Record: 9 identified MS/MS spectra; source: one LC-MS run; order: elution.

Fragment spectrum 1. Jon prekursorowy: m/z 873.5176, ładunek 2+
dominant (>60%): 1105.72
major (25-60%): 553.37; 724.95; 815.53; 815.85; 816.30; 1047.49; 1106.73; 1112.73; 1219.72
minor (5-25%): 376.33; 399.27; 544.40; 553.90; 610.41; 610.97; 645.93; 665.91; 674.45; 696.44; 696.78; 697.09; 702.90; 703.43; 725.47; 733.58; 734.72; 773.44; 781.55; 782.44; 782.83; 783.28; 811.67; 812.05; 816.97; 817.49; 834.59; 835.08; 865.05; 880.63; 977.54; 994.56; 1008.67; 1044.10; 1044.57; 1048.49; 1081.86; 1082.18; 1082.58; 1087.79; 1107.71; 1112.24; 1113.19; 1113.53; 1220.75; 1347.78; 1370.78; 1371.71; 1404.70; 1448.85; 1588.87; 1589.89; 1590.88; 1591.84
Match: (+42.01)-AALTQNPQFK(+229.16)K(+229.16)
P(correct): 99%
Fragment ions:
y(1)+	376.33
b(4)+	399.27
y(5)-H2O++	544.40
y(5)++	553.37
y(6)++	610.41
y(7)++	674.45
y(8)++	724.95
y(2)+	733.58
y(2)+ isotope	734.72
y(9)++	781.55
y(3)+	880.63
y(4)+	1008.67
y(5)+	1105.72
y(5)+ isotope	1106.73
y(6)+	1219.72
y(6)+ isotope	1220.75
y(7)+	1347.78
b(10)+	1370.78
b(10)+ isotope	1371.71
y(8)+	1448.85

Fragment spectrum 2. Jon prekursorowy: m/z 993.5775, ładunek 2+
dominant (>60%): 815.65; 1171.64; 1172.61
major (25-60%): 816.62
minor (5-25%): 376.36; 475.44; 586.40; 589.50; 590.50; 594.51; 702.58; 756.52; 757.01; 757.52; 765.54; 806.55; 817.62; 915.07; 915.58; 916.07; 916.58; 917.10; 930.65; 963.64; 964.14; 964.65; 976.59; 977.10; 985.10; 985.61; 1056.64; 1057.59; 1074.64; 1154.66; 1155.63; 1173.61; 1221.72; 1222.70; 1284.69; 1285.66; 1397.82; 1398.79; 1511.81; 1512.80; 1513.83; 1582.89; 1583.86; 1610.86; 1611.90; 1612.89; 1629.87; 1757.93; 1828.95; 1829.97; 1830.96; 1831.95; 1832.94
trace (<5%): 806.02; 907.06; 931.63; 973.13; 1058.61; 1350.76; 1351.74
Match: (+229.16)-HLREYQDLLNVK(+229.16)
P(correct): 99%
Fragment ions:
y(1)+	376.36
y(2)+	475.44
b(7)++	586.40
y(3)+	589.50
y(3)+ isotope	590.50
y(4)+	702.58
b(10)++	756.52
b(4)+	765.54
b(11)++	806.02
y(5)+	815.65
y(5)+ isotope	816.62
y(6)+	930.65
y(6)+ isotope	931.63
b(6)+	1056.64
b(7)-NH3+	1154.66
b(7)-NH3+ isotope	1155.63
b(7)+	1171.64
b(7)+ isotope	1172.61
y(8)+	1221.72
y(8)+ isotope	1222.70
b(8)+	1284.69
b(8)+ isotope	1285.66
y(9)+	1350.76
b(9)+	1397.82
b(10)+	1511.81
a(11)+	1582.89
b(11)+	1610.86

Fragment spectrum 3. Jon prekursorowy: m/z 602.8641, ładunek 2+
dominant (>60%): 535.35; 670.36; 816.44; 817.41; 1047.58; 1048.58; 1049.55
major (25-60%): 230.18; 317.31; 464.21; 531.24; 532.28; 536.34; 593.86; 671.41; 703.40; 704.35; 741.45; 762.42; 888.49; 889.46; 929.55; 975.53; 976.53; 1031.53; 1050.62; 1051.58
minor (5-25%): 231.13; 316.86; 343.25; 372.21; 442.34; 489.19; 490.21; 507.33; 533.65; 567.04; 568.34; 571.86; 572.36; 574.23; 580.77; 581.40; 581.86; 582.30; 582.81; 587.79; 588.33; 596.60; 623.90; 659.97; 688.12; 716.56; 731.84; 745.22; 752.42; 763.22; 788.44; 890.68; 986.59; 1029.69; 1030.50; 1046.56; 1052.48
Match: (+229.16)-SFAPAILTR
P(correct): 95%
Fragment ions:
b(1)+	317.31
y(3)-NH3+	372.21
b(2)+	464.21
a(3)+	507.33
b(3)+	535.35
b(3)+ isotope	536.34
parent-H2O++	593.86
y(6)+	670.36
y(6)+ isotope	671.41
b(5)+	703.40
b(5)+ isotope	704.35
y(7)+	741.45
a(6)+	788.44
b(6)+	816.44
y(8)+	888.49
b(7)+	929.55
b(8)+	1030.50

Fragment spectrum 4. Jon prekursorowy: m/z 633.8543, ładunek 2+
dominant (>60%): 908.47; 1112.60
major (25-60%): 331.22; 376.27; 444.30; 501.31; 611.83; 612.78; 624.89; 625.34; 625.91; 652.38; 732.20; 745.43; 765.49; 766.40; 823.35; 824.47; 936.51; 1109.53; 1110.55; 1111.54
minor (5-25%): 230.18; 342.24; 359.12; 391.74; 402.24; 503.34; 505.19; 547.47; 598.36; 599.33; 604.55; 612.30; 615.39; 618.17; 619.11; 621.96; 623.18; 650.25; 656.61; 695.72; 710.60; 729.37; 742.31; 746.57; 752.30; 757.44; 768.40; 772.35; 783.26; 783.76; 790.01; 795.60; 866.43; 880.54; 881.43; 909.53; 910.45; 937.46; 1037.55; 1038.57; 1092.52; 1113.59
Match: (+229.16)-TLGPFYPSR
P(correct): 99%
Fragment ions:
b(1)+	331.22
y(3)+	359.12
b(2)+	444.30
b(3)+	501.31
y(4)-NH3+	505.19
b(4)+	598.36
parent-H2O++	624.89
b(5)+	745.43
b(5)+ isotope	746.57
y(6)+	766.40
y(7)+	823.35
a(6)+	880.54
b(6)+	908.47
b(6)+ isotope	909.53
y(8)+	936.51
y(8)+ isotope	937.46
b(8)+	1092.52

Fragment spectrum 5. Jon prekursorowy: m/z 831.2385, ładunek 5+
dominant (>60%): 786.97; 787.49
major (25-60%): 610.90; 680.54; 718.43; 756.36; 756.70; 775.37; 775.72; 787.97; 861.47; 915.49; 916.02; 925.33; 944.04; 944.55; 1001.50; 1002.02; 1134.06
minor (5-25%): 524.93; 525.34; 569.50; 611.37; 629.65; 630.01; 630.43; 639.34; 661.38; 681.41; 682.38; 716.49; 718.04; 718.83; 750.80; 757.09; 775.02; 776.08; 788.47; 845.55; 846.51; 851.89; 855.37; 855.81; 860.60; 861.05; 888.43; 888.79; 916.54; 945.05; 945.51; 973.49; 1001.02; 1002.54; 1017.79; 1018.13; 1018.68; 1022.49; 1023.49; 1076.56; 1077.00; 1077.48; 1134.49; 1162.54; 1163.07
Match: (+229.16)-IIIFEQENFQGHSHELNGPC(+57.02)PNLK(+229.16)ETGVEK(+229.16)
P(correct): 90%
Fragment ions:
b(3)+	569.50
y(4)+	661.38
b(15)+++	680.54
b(4)+	716.49
b(17)+++	756.36
y(10)++	786.97
b(5)+	845.55
y(13)++	944.04
b(6)+	973.49
b(16)++	1076.56

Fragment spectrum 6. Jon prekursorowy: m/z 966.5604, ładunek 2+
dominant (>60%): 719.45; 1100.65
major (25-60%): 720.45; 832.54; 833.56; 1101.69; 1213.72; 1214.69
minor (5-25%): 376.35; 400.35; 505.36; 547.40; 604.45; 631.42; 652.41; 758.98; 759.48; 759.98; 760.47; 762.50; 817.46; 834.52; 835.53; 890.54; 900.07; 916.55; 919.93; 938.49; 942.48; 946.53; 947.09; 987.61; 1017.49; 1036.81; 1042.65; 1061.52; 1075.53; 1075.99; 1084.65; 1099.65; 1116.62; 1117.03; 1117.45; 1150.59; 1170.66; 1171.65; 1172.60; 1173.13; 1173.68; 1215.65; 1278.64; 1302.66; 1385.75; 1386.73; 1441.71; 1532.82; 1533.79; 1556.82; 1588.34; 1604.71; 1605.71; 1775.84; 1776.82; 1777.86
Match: (+229.16)-AVFGDLPLGAGTVEK(+229.16)
P(correct): 99%
Fragment ions:
y(1)+	376.35
b(2)+	400.35
y(2)+	505.36
b(3)+	547.40
b(5)+	719.45
b(5)+ isotope	720.45
y(5)+	762.50
b(6)+	832.54
y(7)+	890.54
b(8)+	1042.65
b(9)+	1099.65
y(9)+	1100.65
y(9)+ isotope	1101.69
b(10)+	1170.66
b(10)+ isotope	1171.65
y(10)+	1213.72
y(10)+ isotope	1214.69
y(12)+	1385.75
y(12)+ isotope	1386.73
y(13)+	1532.82
y(13)+ isotope	1533.79
b(14)+	1556.82

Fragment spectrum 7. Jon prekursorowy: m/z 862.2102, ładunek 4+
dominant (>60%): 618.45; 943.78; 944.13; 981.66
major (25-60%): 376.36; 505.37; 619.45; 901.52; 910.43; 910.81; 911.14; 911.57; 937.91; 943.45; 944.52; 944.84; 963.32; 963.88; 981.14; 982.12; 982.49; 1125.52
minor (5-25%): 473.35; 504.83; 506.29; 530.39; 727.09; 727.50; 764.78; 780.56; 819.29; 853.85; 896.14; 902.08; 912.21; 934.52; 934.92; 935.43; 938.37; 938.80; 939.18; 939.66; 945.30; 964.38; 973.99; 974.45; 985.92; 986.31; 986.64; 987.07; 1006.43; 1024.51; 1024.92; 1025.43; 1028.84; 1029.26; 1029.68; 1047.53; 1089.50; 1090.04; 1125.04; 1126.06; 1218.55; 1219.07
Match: (+229.16)-SIIVTSGPWVAFEQSNFRGEM(+15.99)FVLEK(+229.16)
P(correct): 90%
Fragment ions:
y(1)+	376.36
y(2)+	505.37
y(2)+ isotope	506.29
y(3)+	618.45
y(3)+ isotope	619.45
y(21)+++	902.08
y(24)+++	1006.43
b(18)++	1125.52
b(20)++	1218.55

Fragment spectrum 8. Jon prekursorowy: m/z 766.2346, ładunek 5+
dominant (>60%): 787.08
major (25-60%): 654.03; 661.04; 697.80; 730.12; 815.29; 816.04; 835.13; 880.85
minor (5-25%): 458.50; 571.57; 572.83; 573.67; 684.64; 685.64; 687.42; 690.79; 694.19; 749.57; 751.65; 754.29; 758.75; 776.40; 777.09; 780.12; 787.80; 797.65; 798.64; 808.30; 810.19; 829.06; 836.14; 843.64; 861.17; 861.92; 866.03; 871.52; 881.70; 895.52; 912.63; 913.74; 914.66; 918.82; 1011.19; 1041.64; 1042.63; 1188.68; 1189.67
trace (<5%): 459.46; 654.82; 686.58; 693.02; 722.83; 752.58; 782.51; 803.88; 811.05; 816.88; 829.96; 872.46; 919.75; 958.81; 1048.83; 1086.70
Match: (+229.16)-NISQK(+229.16)DIEDSIK(+229.16)GELSGHFEDLLLAIVR
P(correct): 99%
Fragment ions:
y(4)+	458.50
y(4)+ isotope	459.46
y(5)+	571.57
y(6)+	684.64
y(6)+ isotope	685.64
b(8)++	694.19
b(14)+++	749.57
b(9)++	751.65
y(19)+++	776.40
b(15)+++	787.08
y(7)+	797.65
y(7)+ isotope	798.64
b(17)+++	835.13
b(18)+++	880.85
y(8)+	912.63
y(8)+ isotope	913.74
y(9)+	1041.64
y(9)+ isotope	1042.63
y(10)+	1188.68
y(10)+ isotope	1189.67

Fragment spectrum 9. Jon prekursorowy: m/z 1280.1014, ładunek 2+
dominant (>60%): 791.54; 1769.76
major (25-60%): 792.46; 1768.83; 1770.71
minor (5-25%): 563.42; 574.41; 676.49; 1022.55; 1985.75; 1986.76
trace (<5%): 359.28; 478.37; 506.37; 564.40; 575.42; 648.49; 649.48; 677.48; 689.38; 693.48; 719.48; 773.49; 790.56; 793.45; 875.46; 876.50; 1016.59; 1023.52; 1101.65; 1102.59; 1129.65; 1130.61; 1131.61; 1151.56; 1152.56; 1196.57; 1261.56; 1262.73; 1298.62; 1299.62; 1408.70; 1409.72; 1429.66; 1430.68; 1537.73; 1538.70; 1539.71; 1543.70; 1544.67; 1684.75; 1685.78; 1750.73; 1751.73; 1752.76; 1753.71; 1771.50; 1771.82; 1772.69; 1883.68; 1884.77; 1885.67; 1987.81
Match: (+229.16)-EFGIDPQNMFEFWDWVGGR
P(correct): 99%
Fragment ions:
b(1)+	359.28
a(2)+	478.37
b(2)+	506.37
b(3)+	563.42
b(3)+ isotope	564.40
y(5)+	574.41
y(5)+ isotope	575.42
a(4)+	648.49
b(4)+	676.49
b(4)+ isotope	677.48
y(6)+	689.38
b(5)-H2O+	773.49
b(5)+	791.54
b(5)+ isotope	792.46
y(7)+	875.46
y(7)+ isotope	876.50
b(7)+	1016.59
y(8)+	1022.55
y(8)+ isotope	1023.52
b(8)+	1130.61
b(8)+ isotope	1131.61
y(9)+	1151.56
y(9)+ isotope	1152.56
y(10)+	1298.62
y(10)+ isotope	1299.62
b(10)+	1408.70
b(10)+ isotope	1409.72
y(11)+	1429.66
y(11)+ isotope	1430.68
b(11)+	1537.73
b(11)+ isotope	1538.70
y(12)+	1543.70
y(14)+	1768.83

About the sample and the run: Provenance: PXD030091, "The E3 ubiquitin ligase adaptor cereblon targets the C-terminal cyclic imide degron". The study's record names Homo sapiens and Bos taurus. The study maps C-terminal cyclic imide post-translational modifications in proteins and tests whether the E3 ligase adaptor cereblon recognises them as degrons. Proteomes of tissues (red blood cells, bovine lens) and human cell lines were profiled by TMT-labelled quantitative proteomics to see how cereblon regulates these modifications globally. Sample details: material: eye lens; extract: tryptic peptides, high-pH reversed-phase fraction; fraction: 4. Protein digestion was performed with trypsin. The spectra come from Orbitrap Fusion Lumos, and fragmentation was by CID. Low-resolution MS/MS; allow 0.5 m/z on fragment masses.